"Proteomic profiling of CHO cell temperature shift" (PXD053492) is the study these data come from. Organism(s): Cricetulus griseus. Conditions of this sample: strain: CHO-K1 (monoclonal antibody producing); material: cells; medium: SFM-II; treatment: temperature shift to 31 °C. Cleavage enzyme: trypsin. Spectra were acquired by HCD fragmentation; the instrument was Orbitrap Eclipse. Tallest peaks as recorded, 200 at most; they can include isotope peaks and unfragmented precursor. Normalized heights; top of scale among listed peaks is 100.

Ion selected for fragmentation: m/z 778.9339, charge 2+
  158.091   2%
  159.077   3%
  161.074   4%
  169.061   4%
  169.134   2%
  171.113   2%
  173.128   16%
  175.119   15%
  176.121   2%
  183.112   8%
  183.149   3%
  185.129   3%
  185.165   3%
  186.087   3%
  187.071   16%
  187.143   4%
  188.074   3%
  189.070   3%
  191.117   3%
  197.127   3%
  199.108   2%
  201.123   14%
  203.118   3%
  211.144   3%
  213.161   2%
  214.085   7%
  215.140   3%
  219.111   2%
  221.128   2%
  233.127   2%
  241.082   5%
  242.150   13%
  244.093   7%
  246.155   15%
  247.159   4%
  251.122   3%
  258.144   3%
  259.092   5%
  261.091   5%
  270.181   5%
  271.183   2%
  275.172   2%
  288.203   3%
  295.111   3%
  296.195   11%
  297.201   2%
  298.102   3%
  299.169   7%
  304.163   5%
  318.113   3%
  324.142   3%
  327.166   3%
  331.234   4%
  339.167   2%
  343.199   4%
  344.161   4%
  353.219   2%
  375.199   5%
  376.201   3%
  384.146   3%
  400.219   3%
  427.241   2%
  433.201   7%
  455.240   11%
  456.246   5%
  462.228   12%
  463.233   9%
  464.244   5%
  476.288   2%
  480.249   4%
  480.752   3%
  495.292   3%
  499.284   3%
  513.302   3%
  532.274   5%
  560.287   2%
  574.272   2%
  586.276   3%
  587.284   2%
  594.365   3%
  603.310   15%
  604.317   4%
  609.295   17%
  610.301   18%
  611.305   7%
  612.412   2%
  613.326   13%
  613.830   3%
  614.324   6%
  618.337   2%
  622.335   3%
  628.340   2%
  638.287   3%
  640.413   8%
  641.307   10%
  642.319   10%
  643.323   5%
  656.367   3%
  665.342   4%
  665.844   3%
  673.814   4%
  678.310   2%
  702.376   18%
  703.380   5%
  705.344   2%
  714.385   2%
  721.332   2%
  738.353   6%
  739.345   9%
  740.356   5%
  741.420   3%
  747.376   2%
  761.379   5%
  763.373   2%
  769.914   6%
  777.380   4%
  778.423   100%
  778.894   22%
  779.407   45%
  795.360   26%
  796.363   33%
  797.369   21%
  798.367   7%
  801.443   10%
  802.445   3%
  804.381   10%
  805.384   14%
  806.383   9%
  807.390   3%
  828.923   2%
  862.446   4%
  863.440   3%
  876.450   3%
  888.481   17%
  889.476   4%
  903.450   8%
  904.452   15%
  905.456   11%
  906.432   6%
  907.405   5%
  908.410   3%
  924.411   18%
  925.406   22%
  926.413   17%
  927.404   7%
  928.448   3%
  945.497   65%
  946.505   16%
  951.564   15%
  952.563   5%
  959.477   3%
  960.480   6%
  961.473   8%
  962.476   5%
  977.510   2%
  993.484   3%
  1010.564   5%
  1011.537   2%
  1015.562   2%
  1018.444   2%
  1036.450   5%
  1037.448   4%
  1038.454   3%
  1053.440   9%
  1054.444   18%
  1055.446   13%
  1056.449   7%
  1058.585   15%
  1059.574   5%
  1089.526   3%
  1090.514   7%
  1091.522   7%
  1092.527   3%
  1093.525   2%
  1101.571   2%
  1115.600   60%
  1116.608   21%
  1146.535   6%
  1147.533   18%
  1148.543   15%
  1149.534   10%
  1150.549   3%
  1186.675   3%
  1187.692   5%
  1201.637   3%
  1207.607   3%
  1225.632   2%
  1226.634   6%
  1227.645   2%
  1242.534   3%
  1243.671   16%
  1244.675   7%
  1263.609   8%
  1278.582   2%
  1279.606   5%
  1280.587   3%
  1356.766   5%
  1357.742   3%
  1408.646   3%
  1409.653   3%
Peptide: VTLQGLGSVVAVEER
Estimated confidence: 99%
Modified residues: none
Elemental formula: C67H117N19O23
Matched intensity: 29%
Bonds covered: 13 of 14
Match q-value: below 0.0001
Order not shown by the fragments: V1-T2
Peak assignments: y1-NH3 at 158.091, a2 at 173.128, y1 at 175.119, y1 isotope at 176.121, b2-H2O at 183.112, b2 at 201.123, int LGS at 258.144, int VVA at 270.181, int VVA isotope at 271.183, b3-H2O at 296.195, b3-H2O isotope at 297.201, int LQG at 299.169, y2 at 304.163, int TLQ at 343.199, int TLQG at 400.219, y3 at 433.201, y9-H2O²⁺ at 464.244, b5 at 499.284, y4 at 532.274, y5-NH3 at 586.276, b6-H2O at 594.365, y5 at 603.310, y5 isotope at 604.317, y12-H2O²⁺ at 613.326, y12-H2O²⁺ isotope at 613.830, y12²⁺ at 622.335, y6 at 702.376, y6 isotope at 703.380, y7 at 801.443, y7 isotope at 802.445, y8 at 888.481, y9 at 945.497, y9 isotope at 946.505, y10 at 1058.585, y11 at 1115.600, y11 isotope at 1116.608, y12-H2O at 1225.632, y12-NH3 at 1226.634, y12-NH3 isotope at 1227.645, y12 at 1243.671, y12 isotope at 1244.675, y13 at 1356.766
Likely interfering peptide: AFVHWYVGEGMEEGEFSEAR/3 at m/z 777.34, with b2 at 219.111, y2 at 246.155, y3 at 375.199, b4 at 455.240, y4 at 462.228, y5 at 609.295, y7 at 795.360, b6 at 804.381, b7 at 903.450, y9 at 1053.440, b10 at 1146.535